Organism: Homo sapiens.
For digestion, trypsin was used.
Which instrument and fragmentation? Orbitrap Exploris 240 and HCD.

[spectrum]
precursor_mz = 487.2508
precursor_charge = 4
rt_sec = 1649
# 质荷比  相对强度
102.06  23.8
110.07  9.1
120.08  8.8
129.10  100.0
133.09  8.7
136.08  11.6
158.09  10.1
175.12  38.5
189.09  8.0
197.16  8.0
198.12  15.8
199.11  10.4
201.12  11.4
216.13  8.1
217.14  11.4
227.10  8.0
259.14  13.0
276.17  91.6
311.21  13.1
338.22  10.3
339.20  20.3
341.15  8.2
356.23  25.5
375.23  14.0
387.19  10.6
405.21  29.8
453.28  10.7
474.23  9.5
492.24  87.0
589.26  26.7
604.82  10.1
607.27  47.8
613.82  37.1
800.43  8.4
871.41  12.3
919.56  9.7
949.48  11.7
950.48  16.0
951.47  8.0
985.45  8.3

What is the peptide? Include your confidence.
  KINPENSKLSDLDSETR - 0.99

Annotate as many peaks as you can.
276.17 y2; 492.24 y4; 607.27 y5; 175.12 y1; 613.82 b11++; 405.21 y3; 589.26 y5-H2O; 356.23 b3; 102.06 Imm-E; 339.20 b3-NH3; 198.12 int(SK-H2O); 259.14 y2-NH3; 201.12 int(LS); 453.28 b4; 387.19 y3-H2O; 199.11 int(PE-CO); 338.22 b3-H2O; 604.82 b11-H2O++; 158.09 y1-NH3; 474.23 y4-H2O; 341.15 int(NPE); 216.13 int(SK); 227.10 int(PE)